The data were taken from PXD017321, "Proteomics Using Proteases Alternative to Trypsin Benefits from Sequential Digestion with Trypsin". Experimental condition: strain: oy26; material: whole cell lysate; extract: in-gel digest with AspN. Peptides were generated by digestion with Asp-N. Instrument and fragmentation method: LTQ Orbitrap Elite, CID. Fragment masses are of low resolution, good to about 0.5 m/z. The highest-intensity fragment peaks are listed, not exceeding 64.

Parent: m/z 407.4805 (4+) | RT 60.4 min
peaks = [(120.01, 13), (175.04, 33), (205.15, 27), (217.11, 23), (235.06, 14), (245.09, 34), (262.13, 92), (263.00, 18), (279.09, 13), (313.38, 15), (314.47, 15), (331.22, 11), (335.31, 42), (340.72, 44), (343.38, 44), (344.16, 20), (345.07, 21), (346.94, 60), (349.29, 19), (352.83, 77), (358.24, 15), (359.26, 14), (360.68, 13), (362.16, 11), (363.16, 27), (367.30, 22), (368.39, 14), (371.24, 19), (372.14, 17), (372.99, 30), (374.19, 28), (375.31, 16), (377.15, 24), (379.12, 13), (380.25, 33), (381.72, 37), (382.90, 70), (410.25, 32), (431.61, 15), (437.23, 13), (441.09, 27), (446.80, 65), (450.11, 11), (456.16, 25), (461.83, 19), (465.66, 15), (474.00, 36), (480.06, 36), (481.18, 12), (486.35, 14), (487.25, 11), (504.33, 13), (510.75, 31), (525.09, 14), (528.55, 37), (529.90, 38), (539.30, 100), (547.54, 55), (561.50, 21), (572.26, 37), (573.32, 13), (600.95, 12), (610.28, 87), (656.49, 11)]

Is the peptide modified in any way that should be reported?
Nope.

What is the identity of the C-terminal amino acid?
It is arginine (R).

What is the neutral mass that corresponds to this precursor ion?
Take the m/z, subtract 1.00728, multiply what remains by 4, and you get 1625.893 Da.

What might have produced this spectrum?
{"PFIKAVKSSPYFSR": "99%"}

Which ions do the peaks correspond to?
120.01,F immonium
175.04,y1
217.11,a2
245.09,b2
262.13,y2
335.31,y5 2+
352.83,b10 3+
358.24,b3
480.06,b9 2+
486.35,b4 or y8 2+
510.75,y13 3+
528.55,b10 2+
572.26,y4
573.32,y4 M+1
610.28,b11 2+
656.49,b6

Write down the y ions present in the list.
y1, y2, y4, y5 and y13.